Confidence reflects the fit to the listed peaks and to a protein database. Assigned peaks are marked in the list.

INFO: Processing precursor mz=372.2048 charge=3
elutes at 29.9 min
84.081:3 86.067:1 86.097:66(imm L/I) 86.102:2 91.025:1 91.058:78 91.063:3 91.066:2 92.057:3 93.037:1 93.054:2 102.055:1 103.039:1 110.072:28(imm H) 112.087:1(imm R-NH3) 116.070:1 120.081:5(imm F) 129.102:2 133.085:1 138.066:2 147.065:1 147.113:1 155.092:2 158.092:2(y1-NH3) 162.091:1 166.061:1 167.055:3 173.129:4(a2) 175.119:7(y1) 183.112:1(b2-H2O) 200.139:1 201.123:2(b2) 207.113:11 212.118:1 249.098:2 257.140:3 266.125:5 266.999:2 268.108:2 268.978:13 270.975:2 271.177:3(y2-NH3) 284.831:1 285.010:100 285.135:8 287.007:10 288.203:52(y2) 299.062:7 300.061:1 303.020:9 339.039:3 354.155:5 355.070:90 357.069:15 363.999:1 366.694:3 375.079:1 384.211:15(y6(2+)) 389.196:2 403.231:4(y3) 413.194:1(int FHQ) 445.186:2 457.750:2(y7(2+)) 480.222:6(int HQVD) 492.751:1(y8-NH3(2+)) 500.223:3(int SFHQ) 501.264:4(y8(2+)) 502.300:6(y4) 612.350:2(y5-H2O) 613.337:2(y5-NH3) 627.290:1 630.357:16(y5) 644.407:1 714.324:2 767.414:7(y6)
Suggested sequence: LSFHQVDLR
Certainty: secure
PTMs: none
Precursor mass error: -0.5 ppm
Explained intensity: 36%
Backbone bonds with an ion: 8 of 8
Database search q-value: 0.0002
Residues whose order the peaks leave open: none

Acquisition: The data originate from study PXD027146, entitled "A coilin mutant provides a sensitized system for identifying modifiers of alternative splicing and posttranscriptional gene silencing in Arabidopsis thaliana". Derived from Arabidopsis thaliana. Digested with trypsin. MS2 spectra: HCD, acquired on Q Exactive.